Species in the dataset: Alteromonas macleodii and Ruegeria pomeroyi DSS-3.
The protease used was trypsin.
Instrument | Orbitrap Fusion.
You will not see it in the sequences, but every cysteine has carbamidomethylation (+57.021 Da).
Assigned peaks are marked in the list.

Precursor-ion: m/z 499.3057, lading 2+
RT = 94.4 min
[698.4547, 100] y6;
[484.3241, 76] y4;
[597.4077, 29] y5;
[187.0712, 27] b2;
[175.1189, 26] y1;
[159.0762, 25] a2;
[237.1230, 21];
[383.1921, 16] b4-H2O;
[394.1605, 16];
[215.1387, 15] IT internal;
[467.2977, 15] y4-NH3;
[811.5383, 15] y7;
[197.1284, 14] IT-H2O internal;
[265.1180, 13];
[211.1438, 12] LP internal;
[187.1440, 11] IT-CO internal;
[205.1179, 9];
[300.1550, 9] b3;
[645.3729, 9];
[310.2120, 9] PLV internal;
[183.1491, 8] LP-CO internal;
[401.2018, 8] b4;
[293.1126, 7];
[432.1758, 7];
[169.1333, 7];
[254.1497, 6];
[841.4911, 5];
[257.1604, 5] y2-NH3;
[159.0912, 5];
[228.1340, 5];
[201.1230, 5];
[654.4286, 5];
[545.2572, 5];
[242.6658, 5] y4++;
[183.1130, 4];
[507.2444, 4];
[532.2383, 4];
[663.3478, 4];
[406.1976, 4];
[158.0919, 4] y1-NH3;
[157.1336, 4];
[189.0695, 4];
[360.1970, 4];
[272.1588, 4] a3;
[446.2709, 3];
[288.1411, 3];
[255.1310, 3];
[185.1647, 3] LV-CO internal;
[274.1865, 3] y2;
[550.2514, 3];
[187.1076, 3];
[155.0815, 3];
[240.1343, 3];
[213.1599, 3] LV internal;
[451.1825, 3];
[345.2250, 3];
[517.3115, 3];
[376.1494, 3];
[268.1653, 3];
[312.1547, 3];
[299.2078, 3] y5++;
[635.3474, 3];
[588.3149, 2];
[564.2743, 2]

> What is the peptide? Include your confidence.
{"DAITLPLVR": 0.99}

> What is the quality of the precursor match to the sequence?
That is an error of +0.1 ppm, since the calculated m/z is 499.3057.